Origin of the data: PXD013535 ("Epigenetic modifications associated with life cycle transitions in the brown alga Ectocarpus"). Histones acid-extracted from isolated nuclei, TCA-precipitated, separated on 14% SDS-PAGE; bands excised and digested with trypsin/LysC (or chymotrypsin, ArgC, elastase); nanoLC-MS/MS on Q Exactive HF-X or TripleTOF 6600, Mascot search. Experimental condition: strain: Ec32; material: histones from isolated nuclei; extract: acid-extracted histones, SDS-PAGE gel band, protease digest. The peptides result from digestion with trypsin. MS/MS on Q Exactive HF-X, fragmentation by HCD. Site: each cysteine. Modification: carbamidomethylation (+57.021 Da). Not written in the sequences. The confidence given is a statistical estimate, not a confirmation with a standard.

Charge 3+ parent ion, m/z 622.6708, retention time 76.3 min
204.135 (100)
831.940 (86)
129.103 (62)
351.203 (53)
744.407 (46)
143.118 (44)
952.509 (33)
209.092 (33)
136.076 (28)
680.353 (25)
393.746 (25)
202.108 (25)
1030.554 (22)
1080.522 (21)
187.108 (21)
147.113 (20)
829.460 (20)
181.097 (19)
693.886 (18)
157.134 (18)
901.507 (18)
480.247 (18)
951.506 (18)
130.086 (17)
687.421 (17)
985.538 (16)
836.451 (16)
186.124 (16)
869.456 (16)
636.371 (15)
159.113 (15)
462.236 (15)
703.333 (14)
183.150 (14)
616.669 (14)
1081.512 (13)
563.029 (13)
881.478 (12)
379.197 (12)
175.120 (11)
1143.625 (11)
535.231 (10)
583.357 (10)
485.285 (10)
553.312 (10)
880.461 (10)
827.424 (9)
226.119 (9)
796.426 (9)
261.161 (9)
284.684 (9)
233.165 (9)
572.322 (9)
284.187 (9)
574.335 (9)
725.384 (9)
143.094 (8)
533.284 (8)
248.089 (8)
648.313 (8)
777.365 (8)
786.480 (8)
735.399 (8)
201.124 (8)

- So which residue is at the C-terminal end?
  K = lysine.

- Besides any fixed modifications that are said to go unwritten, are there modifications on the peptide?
  Yes, namely cyclisation to pyroglutamate on the N-terminus.

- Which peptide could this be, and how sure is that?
  [-17.0265]-QPGLTDKIEDVLRVDGK
Confidence: confident, 99%
Other candidates: none

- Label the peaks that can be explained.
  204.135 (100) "y2"
831.940 (86) "b15++"
129.103 (62) "y1-H2O"
351.203 (53) "a4"
744.407 (46) "y13++"
143.118 (44) "unassigned"
952.509 (33) "unassigned"
209.092 (33) "b2"
136.076 (28) "unassigned"
680.353 (25) "unassigned"
393.746 (25) "y7++"
202.108 (25) "unassigned"
1030.554 (22) "y9"
1080.522 (21) "b10"
187.108 (21) "y2-NH3"
147.113 (20) "y1"
829.460 (20) "y15++"
181.097 (19) "a2"
693.886 (18) "y12++"
157.134 (18) "unassigned"
901.507 (18) "y8"
480.247 (18) "b5"
951.506 (18) "unassigned"
130.086 (17) "y1-NH3"
687.421 (17) "y6"
985.538 (16) "unassigned"
836.451 (16) "b8"
186.124 (16) "y2-H2O"
869.456 (16) "unassigned"
636.371 (15) "y11++"
159.113 (15) "unassigned"
462.236 (15) "b5-H2O"
703.333 (14) "unassigned"
183.150 (14) "unassigned"
616.669 (14) "parent-H2O+++"
1081.512 (13) "unassigned"
563.029 (13) "unassigned"
881.478 (12) "unassigned"
379.197 (12) "b4"
175.120 (11) "unassigned"
1143.625 (11) "unassigned"
535.231 (10) "unassigned"
583.357 (10) "unassigned"
485.285 (10) "unassigned"
553.312 (10) "y15+++"
880.461 (10) "unassigned"
827.424 (9) "unassigned"
226.119 (9) "unassigned"
796.426 (9) "unassigned"
261.161 (9) "unassigned"
284.684 (9) "unassigned"
233.165 (9) "unassigned"
572.322 (9) "y10++"
284.187 (9) "unassigned"
574.335 (9) "y5"
725.384 (9) "unassigned"
143.094 (8) "unassigned"
533.284 (8) "unassigned"
248.089 (8) "unassigned"
648.313 (8) "unassigned"
777.365 (8) "unassigned"
786.480 (8) "y7"
735.399 (8) "y13-H2O++"
201.124 (8) "unassigned"